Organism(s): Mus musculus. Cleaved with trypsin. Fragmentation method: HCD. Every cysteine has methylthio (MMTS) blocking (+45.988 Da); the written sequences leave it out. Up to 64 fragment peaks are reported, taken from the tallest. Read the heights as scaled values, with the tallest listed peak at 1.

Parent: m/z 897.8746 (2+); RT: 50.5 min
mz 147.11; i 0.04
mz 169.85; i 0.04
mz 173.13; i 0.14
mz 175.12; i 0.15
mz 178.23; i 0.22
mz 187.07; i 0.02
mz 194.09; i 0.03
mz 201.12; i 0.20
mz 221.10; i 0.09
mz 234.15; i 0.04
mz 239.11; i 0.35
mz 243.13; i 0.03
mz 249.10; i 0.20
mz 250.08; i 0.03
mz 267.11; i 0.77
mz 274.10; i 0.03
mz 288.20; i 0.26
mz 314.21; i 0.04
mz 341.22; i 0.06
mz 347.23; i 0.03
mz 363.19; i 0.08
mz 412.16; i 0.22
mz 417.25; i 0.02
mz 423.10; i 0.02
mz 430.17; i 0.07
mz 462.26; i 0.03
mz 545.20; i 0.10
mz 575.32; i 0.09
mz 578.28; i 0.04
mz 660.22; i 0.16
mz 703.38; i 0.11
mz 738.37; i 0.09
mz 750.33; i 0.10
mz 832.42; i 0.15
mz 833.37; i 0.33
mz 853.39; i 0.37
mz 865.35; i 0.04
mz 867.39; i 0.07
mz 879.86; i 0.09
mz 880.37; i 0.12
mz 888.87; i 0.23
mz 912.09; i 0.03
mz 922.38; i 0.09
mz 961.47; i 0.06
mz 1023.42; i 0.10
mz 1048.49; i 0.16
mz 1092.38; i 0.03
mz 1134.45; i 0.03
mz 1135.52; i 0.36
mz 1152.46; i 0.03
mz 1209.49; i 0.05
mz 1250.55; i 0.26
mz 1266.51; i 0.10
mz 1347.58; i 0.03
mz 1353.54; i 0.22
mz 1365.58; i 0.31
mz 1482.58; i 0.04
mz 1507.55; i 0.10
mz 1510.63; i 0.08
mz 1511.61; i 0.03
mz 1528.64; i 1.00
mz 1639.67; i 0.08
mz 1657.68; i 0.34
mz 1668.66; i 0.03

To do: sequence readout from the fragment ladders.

For precursor m/z 897.8746 and charge 2+: neutral mass 1793.735 Da.

The y series is read from the C-terminus and starts from water plus a proton (19.018):
y1 175.12: +156.10 = R
y2 288.20: +113.08 = L/I
y3 417.25: +129.05 = E
y5 575.32: +158.07 = perhaps A + S, or G + T (order unknown)
y6 703.38: +128.06 = Q
y7 832.42: +129.04 = E
y8 961.47: +129.05 = E
y9 1048.49: +87.02 = S
y10 1135.52: +87.03 = S
y11 1250.55: +115.03 = D
y12 1365.58: +115.03 = D
y13 1528.64: +163.06 = Y
y14 1657.68: +129.04 = E
MH+ minus the last y ion: 137.06 = H

b fragments, read from the N-terminus, starting with one proton (1.007):
b2 267.11: +266.10 = perhaps E + H (order unknown)
b3 430.17: +163.06 = Y
b4 545.20: +115.03 = D
b5 660.22: +115.02 = D
b 1092.38: +432.16 = a gap that this step does not resolve
b 1507.55: +415.17 = a gap that this step does not resolve
(MH+ - H2O) less the final b ion: 269.18 = perhaps L/I + R (order unknown)

Sequence with mass gaps: HEYDDSSEEQ<gap 158.07>ELR. Mass does not tell L from I, so L stands for either.

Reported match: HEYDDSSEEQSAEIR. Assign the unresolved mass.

SA weighs 158.069, for the gap of 158.07.
Whole peptide: calculated 1793.734 Da, measured 1793.735.

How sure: confident, 99%
Assigned peaks: y1 175.12 | a2 239.11 | internal EI 243.13 | b2-H2O 249.10 | b2 267.11 | y2 288.20 | b3-H2O 412.16 | y3 417.25 | b3 430.17 | b4 545.20 | y5 575.32 | b5 660.22 | y6 703.38 | y7 832.42 | precursor-H2O 2+ 888.87 | y8 961.47 | y9 1048.49 | b9 1092.38 | y10 1135.52 | y11 1250.55 | y12-H2O 1347.58 | y12 1365.58 | b13 1507.55 | y13-H2O 1510.63 | y13-NH3 1511.61 | y13 1528.64 | y14-H2O 1639.67 | y14 1657.68
Probable second peptide in the scan: TVLESGGETGDGDNDTTK, charge 2, m/z 898.40; its peaks: y1 147.11 | b2 201.12 | b3 314.21 | y5 578.28 | y7 750.33 | y8 865.35 | y9 922.38 | y10 1023.42 | y11 1152.46 | y12 1209.49 | y13 1266.51 | y14 1353.54 | y15 1482.58